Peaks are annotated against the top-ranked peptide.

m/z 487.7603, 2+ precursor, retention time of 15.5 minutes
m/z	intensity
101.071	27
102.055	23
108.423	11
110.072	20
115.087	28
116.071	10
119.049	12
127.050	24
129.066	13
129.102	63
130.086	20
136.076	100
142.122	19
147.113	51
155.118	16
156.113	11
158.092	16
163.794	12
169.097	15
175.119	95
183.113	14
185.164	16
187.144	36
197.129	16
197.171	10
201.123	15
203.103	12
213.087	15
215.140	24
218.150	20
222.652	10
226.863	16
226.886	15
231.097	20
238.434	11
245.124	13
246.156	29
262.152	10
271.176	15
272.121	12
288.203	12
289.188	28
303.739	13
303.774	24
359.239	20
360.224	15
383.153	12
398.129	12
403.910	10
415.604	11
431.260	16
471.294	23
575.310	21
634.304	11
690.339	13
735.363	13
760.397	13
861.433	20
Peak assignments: [(147.113, "y1"), (218.150, "y2"), (289.188, "y3"), (360.224, "y4"), (431.260, "y5"), (861.433, "y9"), (215.140, "b2"), (129.102, "y1-18"), (130.086, "y1-17"), (201.123, "y2-17"), (271.176, "y3-18"), (197.129, "b2-18"), (187.144, "a2"), (102.055, "immonium E")]
Ranked matches:
1. ITEEAAAAAK | 0.99
PTMs: none; Calculated mass: 973.5080 Da; Precursor mass error: -2.0 ppm; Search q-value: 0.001; Measured neutral mass: 973.506 Da; Residues the ladder does not order: E3-A5

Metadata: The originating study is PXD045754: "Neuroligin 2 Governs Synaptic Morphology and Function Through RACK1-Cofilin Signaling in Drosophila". Taxonomy: Drosophila melanogaster. Cleaved with trypsin. How were the spectra acquired? On Q Exactive, using HCD.